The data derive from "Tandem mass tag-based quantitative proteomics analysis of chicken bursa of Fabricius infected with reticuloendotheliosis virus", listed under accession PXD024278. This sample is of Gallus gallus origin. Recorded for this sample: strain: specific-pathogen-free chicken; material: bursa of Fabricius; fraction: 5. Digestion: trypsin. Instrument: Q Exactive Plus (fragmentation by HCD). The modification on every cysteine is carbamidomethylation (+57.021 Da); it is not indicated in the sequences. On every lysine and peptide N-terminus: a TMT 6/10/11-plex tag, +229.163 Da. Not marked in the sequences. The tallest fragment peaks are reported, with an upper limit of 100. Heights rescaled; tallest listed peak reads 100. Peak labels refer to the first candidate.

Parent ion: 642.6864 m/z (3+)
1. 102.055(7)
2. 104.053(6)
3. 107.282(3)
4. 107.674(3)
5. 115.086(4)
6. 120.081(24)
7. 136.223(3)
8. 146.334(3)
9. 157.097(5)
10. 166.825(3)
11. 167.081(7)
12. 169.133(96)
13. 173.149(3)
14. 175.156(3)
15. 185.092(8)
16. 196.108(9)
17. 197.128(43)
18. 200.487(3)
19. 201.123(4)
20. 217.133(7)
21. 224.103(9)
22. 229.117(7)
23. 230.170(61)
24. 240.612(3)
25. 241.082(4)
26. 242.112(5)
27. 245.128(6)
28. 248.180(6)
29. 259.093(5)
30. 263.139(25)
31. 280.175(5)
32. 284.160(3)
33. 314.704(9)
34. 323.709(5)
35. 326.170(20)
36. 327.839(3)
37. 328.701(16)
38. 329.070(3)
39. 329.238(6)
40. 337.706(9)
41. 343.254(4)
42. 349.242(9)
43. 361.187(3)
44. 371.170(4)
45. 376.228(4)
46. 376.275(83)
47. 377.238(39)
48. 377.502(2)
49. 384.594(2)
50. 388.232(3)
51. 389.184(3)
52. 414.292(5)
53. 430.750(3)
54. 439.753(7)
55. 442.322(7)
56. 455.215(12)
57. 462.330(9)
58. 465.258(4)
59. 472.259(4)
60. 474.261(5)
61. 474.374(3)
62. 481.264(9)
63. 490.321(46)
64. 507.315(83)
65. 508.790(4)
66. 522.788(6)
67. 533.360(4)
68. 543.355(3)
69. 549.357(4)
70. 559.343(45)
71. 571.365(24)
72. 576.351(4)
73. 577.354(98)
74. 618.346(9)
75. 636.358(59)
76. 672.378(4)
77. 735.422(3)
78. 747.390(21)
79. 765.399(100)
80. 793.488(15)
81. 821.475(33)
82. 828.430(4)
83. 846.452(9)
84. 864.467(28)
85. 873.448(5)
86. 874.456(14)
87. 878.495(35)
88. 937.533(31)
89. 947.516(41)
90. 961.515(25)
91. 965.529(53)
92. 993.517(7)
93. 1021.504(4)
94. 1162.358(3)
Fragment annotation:
376.275  y1 +K
507.315  y2 +M
636.358  y3 +E
765.399  y4 +E
864.467  y5 +V
961.515  y6 +P
481.264  y6^2
377.238  b1 +F
490.321  b2 +I
577.354  b3 +S
821.475  b5 +PF
878.495  b6 +G
965.529  b7 +S
618.346  y3-H2O
747.390  y4-H2O
846.452  y5-H2O
472.259  y6-H2O^2
559.343  b3-H2O
947.516  b7-H2O
349.242  a1
462.330  a2
549.357  a3
937.533  a7
157.097  internal-SP-CO
167.081  internal-SP-H2O
169.133  internal-PV-CO
185.092  internal-SP
197.128  internal-PV
201.123  internal-IS
217.133  internal-PF-CO
224.103  internal-GSP-H2O
229.117  internal-VE
241.082  internal-EE-H2O
242.112  internal-GSP
245.128  internal-PF
259.093  internal-EE
284.160  internal-SPV
326.170  internal-PVE
389.184  internal-SPFG
455.215  internal-PVEE
102.055  immonium E
104.053  immonium M
120.081  immonium F
230.170  whole tag
Ranked matches:
1. FISPFGSPVEEMK (confident)
PTMs: only the fixed ones; Precursor error: -0.0 ppm; Matched intensity: 81%; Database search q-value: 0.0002; Species: Gallus gallus; Observed mass: 1925.037 Da